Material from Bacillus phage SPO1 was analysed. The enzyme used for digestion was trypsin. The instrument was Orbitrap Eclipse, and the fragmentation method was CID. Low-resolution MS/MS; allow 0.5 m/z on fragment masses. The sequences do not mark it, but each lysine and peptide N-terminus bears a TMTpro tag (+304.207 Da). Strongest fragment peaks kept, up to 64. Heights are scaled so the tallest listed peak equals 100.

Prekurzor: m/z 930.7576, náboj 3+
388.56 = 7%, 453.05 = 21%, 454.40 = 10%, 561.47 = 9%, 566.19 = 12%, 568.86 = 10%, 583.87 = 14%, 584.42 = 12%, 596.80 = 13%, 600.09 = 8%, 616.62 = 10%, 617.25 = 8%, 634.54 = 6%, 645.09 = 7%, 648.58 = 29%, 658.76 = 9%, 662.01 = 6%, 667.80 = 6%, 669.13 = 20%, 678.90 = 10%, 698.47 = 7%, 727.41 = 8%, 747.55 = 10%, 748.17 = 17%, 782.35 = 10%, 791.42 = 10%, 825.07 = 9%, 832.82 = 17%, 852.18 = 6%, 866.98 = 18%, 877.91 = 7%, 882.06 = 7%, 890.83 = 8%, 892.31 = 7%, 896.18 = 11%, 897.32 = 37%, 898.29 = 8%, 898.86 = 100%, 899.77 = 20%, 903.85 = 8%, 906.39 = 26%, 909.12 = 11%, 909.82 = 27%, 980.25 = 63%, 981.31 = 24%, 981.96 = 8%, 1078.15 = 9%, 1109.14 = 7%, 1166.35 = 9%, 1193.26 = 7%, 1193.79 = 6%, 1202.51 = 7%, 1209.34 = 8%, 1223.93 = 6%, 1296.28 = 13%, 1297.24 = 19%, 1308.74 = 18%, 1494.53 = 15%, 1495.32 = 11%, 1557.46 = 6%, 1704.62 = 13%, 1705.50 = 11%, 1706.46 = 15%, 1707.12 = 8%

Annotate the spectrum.
388.56: b_4^2+, 453.05: b_5^2+, 584.42: b_7^2+, 648.58: b_8^2+, 662.01: b_3, 747.55: y_13^2+, 782.35: b_11-H2O^2+, 791.42: b_11^2+, 832.82: b_12-H2O^2+, 897.32: b_13-NH3^2+ or b_13-H2O^2+, 906.39: b_13^2+, 980.25: y_8, 981.31: y_8 isotope, 1166.35: b_17^2+, 1209.34: y_10, 1223.93: b_18^2+, 1296.28: b_8, 1308.74: b_20^2+, 1494.53: y_13

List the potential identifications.
YGHNEM(ox)DEPSTTQPM(ox)LYDAVR (98%)

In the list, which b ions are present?
b3, b4, b5, b7, b8, b11, b13, b17, b18 and b20.

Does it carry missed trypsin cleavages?
No missed sites.

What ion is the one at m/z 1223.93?
Peak at m/z 1223.93, assigned b_18^2+: the first 18 residues (YGHNEMDEPSTTQPMLYD), charge 2+.